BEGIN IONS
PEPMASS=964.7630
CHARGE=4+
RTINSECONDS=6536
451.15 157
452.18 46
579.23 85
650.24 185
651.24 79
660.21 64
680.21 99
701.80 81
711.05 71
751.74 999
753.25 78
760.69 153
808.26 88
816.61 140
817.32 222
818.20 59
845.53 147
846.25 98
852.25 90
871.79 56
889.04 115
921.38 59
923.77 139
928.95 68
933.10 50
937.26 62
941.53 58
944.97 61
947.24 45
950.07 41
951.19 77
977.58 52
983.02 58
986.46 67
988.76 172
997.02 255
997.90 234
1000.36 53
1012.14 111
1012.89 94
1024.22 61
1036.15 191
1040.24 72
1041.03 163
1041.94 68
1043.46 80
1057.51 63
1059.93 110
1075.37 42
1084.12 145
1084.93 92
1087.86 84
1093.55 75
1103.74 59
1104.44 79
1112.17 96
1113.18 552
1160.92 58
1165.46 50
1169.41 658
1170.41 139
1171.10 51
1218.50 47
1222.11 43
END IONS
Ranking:
1) [+304.2071]-M[+15.9949]VVPTQSAQGTVIGSSPQMSGMAALAAAAAATQK[+304.2071], 0.90
Elemental formula: C151[13C]14H281N41[15N]4O53S3 | Explained intensity: 29% | From protein: Host cell factor 1 (HCFC1, P51610) | Organism: Homo sapiens | Neutral mass: 3855.023 Da | Residues whose order the peaks leave open: M1-V3, P4-T11, I13-G14, P17-A31
What each peak is: 451.15 = y1, 579.23 = y2, 650.24 = b3, 651.24 = b3 isotope, 680.21 = y3, 845.53 = b14 2+, 889.04 = b15 2+, 997.02 = y18 2+, 1036.15 = b18-H2O 2+, 1041.03 = y19 2+, 1084.12 = y20 2+, 1169.41 = y22 2+, 1218.50 = y23 2+

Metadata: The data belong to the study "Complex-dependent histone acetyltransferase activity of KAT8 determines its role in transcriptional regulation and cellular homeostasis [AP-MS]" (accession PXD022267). The sample analysed here came from Homo sapiens. The sample was digested using trypsin. Acquisition: CID on Orbitrap Fusion Lumos. The fragment scans are low resolution (about ±0.5 m/z).